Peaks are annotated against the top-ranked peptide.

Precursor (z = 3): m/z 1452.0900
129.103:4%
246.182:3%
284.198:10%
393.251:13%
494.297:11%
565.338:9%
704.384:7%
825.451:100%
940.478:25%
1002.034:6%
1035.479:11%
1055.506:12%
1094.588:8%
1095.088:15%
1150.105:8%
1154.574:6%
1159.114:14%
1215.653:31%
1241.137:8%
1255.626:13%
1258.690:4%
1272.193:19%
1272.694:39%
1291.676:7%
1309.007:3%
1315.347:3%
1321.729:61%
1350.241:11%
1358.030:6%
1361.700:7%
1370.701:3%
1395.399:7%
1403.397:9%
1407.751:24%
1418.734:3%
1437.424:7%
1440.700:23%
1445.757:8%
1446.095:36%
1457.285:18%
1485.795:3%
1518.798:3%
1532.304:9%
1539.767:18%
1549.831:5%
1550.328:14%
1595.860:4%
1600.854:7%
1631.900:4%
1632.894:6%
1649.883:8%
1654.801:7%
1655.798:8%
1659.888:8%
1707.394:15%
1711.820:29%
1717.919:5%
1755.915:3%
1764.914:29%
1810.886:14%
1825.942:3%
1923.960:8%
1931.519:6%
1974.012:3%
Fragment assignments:
246.182	y2 +VK
393.251	y3 +F
494.297	y4 +T
565.338	y5 +A
825.451	y7 +PY
940.478	y8 +D
1055.506	y9 +D
1154.574	y10 +V
1255.626	y11 +T
1440.700	y13 +GQ
1539.767	y14 +V
1654.801	y15 +D
1711.820	y16 +G
1810.886	y17 +V
1923.960	y18 +L
1361.700	y25 2+
1595.860	y29 2+
1659.888	y30 2+ +K
284.198	b3 +AVL
704.384	b6 +FC[Carbamidomethyl]L
1035.479	b9 +SED
1291.676	b11 +KK
1518.798	b13 +NI
1631.900	b14 +I
1002.034	b17 2+ +LEE
1094.588	b19 2+ +GK
1159.114	b20 2+ +E
1215.653	b21 2+ +I
1272.193	b22 2+ +L
1321.729	b23 2+ +V
1350.241	b24 2+ +G
1407.751	b25 2+ +D
1457.285	b26 2+ +V
1485.795	b27 2+ +G
1549.831	b28 2+ +Q
1649.883	b30 2+ +TV
1707.394	b31 2+ +D
1764.914	b32 2+ +D
129.103	y1-H2O
1150.105	b20-H2O 2+
1755.915	b32-H2O 2+
1445.757	prec-H2O 3+
1446.095	prec-NH3 3+
1095.088	b19 2+ isotope
1272.694	b22 2+ isotope
1550.328	b28 2+ isotope
1632.894	b14 isotope
1655.798	y15 isotope
Suggested sequence: AVLFC[Carbamidomethyl]LSEDKKNIILEEGKEILVGDVGQTVDDPYATFVK as its M+1 isotope
Reliability: 0.90
Not ruled out: none close
Chemical formula: C196H314N46O63S; Monoisotopic mass: 4352.2502 Da; Protein match: Cofilin-1 (CFL1, P23528); Residues: 35-73; Organism: Homo sapiens; Order taken from the database: A1-L3, F4-L6, S7-D9, N12-I13, L15-E17, G18-K19, P33-Y34, V38-K39

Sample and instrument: The sample was prepared from Homo sapiens. Sample details: strain: K562; material: cytoplasmic fraction; extract: total protein; method: nanoLC-MS/MS Q Exactive Plus, data-dependent. The digesting enzyme was trypsin. Peptides were fragmented with HCD.